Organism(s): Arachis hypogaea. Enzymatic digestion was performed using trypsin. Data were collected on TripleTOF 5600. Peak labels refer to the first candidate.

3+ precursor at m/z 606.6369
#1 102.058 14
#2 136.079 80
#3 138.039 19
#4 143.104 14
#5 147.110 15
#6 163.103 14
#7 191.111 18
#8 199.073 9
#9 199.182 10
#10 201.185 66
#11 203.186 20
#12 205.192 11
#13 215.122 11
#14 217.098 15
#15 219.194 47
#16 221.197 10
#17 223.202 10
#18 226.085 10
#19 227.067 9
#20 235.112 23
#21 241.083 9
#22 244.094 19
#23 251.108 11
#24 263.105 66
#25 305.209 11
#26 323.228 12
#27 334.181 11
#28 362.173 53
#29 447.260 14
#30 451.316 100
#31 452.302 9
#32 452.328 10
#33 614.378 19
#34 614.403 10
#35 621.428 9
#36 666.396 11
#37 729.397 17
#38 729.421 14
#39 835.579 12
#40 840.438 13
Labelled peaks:
a(2) 235.11
b(2) 263.11
cleaved tag 305.21
a(3) 334.18
b(3) 362.17
y(1) 451.32
y(2) 614.38
y(3) 729.40
y(4)-H2O 840.44
Ranked matches:
#1 FDVLINEEEDYK(itraq8): 70%
Measured neutral mass: 1816.889 Da